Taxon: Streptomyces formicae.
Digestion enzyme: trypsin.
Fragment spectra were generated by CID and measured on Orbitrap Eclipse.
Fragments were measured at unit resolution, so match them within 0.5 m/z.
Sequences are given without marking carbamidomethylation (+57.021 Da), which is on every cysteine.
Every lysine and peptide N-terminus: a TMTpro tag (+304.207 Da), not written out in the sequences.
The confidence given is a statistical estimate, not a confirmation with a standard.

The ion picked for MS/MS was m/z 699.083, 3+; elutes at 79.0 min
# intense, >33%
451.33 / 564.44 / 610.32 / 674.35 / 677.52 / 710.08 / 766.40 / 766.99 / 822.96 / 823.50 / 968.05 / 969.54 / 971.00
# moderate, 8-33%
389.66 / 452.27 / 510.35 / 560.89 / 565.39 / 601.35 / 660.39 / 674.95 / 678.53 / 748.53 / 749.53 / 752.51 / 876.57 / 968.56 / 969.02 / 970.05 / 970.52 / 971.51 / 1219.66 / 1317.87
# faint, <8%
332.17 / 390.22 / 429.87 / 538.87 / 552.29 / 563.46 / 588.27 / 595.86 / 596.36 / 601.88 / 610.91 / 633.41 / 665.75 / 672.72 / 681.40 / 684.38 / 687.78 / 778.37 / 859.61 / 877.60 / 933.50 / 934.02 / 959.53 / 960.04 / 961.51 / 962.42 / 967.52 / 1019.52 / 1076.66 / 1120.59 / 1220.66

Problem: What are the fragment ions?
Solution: y1 +K at 451.33; y2 +L at 564.44; y3 +L at 677.52; y4 +A at 748.53; y5 +Q at 876.57; y7 +TV at 1076.66; y7(2+) at 538.87; y9 +LQ at 1317.87; b3(2+) +SRD at 332.17; b4 +D at 778.37; b4(2+) at 389.66; b6 +LQ at 1019.52; b6(2+) at 510.35; b7 +T at 1120.59; b7(2+) at 560.89; b8 +V at 1219.66; b8(2+) at 610.32; b9(2+) +Q at 674.35; b10(2+) +A at 710.08; b11(2+) +L at 766.40; b12(2+) +L at 822.96; y3-NH3 at 660.39; y5-NH3 at 859.61; b8-H2O(2+) at 601.35; y1+i at 452.27; y2+i at 565.39; y3+i at 678.53; y4+i at 749.53; y5+i at 877.60; b8+i at 1220.66

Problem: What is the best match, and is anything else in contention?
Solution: {"SRDDLQTVQALLK": 0.99}

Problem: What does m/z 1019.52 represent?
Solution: You are looking at b6 at m/z 1019.52, which corresponds to the first 6 residues (SRDDLQ), charge 1+.

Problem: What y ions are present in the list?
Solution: y1, y2, y3, y4, y5, y7 and y9.